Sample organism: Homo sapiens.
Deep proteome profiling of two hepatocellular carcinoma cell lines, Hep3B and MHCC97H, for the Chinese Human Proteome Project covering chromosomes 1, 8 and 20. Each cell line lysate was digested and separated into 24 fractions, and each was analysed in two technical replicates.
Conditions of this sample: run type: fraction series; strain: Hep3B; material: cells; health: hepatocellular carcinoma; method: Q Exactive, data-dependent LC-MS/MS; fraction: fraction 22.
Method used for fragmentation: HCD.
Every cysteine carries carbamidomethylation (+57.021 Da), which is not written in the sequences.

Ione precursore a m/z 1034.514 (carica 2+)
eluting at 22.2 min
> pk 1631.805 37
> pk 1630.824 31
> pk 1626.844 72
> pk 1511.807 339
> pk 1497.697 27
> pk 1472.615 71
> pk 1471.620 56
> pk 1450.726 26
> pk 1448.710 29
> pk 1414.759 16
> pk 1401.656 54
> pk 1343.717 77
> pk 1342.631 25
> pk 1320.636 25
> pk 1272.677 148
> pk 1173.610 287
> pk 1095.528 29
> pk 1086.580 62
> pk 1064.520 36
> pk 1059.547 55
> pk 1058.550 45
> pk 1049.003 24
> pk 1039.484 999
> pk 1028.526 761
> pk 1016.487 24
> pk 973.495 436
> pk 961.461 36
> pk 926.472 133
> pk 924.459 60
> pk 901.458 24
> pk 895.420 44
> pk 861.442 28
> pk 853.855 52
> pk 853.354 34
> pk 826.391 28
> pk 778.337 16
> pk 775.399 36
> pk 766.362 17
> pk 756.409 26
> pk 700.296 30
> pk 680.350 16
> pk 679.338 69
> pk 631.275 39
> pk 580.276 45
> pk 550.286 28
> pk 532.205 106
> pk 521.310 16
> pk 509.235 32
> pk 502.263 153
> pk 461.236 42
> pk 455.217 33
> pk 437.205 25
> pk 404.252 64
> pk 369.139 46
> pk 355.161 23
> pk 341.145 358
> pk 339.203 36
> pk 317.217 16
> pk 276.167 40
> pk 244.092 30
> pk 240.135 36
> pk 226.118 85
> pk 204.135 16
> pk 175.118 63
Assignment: SEPQDPAAVSLPTSSVPETR, 99%
PTMs: none
Molecular formula: C87H142N24O34
Share of listed intensity explained: 43%
Bond coverage: 13 of 19
Precursor neutral mass: 2067.013 Da
Labelled peaks:
175.118 y(1)
240.135 int. PAA
276.167 y(2)
339.203 int. PAAV
341.145 int. PQD
355.161 int. EPQ
502.263 y(4)
509.235 int. PQDPA
580.276 int. PQDPAA
756.409 y(15)++
775.399 y(7)
778.337 b(8)-H2O
895.420 b(9)
926.472 y(18)++
973.495 y(9)
1086.580 y(10)
1095.528 b(11)
1173.610 y(11)
1272.677 y(12)
1343.717 y(13)
1414.759 y(14)
1511.807 y(15)
1626.844 y(16)